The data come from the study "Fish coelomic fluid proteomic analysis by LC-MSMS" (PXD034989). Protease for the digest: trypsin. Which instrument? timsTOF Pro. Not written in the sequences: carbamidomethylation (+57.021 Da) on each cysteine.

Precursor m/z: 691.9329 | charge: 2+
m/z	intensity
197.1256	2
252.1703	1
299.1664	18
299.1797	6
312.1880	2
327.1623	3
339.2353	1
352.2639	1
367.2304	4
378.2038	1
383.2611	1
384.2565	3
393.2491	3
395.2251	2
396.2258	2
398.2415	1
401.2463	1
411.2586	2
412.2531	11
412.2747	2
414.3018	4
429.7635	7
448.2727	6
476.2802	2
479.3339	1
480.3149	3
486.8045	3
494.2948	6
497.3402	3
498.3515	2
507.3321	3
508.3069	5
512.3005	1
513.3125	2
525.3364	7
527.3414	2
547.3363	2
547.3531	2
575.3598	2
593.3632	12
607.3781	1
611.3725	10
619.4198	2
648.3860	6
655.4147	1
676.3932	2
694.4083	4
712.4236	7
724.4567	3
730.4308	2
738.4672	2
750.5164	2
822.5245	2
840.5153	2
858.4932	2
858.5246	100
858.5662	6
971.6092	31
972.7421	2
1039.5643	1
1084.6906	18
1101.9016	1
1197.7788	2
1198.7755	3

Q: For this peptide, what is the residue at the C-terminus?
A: K = lysine.

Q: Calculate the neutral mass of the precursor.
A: Subtract 1.00728 from the m/z and multiply the result by 2: 1381.851 Da.

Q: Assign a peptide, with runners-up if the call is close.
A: GQILIPLTVTVTK (prob. 99%)

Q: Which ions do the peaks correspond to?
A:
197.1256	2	?
252.1703	1	?
299.1664	18	b3
299.1797	6	?
312.1880	2	int PLT
327.1623	3	?
339.2353	1	?
352.2639	1	?
367.2304	4	?
378.2038	1	?
383.2611	1	?
384.2565	3	a4
393.2491	3	?
395.2251	2	b4-NH3
396.2258	2	?
398.2415	1	?
401.2463	1	?
411.2586	2	int PLTV
412.2531	11	b4
412.2747	2	?
414.3018	4	?
429.7635	7	y8 2+
448.2727	6	y4
476.2802	2	?
479.3339	1	?
480.3149	3	?
486.8045	3	?
494.2948	6	?
497.3402	3	a5
498.3515	2	?
507.3321	3	b5-H2O
508.3069	5	b5-NH3
512.3005	1	?
513.3125	2	?
525.3364	7	b5
527.3414	2	?
547.3363	2	y5
547.3531	2	?
575.3598	2	?
593.3632	12	?
607.3781	1	?
611.3725	10	int PLTVTV
619.4198	2	?
648.3860	6	y6
655.4147	1	?
676.3932	2	?
694.4083	4	?
712.4236	7	?
724.4567	3	?
730.4308	2	?
738.4672	2	?
750.5164	2	?
822.5245	2	?
840.5153	2	y8-H2O
858.4932	2	?
858.5246	100	y8
858.5662	6	?
971.6092	31	y9
972.7421	2	?
1039.5643	1	?
1084.6906	18	y10
1101.9016	1	?
1197.7788	2	y11
1198.7755	3	y11 13C